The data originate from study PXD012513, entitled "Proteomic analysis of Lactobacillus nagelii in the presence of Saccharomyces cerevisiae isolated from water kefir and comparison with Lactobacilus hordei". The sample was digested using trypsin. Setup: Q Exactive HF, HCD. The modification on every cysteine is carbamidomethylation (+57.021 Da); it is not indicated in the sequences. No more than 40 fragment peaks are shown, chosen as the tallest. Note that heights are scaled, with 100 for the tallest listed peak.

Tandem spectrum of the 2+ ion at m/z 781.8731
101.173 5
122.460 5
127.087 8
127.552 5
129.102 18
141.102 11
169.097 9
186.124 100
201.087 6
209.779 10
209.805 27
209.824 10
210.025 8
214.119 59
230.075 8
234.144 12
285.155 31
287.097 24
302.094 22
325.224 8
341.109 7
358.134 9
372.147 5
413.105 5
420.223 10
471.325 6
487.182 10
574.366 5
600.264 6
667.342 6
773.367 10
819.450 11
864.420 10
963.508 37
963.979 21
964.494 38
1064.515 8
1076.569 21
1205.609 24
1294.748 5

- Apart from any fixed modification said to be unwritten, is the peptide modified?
  Negative.

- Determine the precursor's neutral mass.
  Computed: 1561.732 Da. Method: (m/z − 1.00728) × 2.

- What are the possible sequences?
  DNGAEIVNSKDWSK
Reliability: firm
Competing matches: none in contention

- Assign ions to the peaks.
  129.102 y1-H2O; 230.075 b2; 234.144 y2; 287.097 b3; 341.109 b4-NH3; 358.134 b4; 372.147 int NGAE; 420.223 y3; 487.182 b5; 600.264 b6; 667.342 y12++; 773.367 p-NH3++; 864.420 y7; 1076.569 y9; 1205.609 y10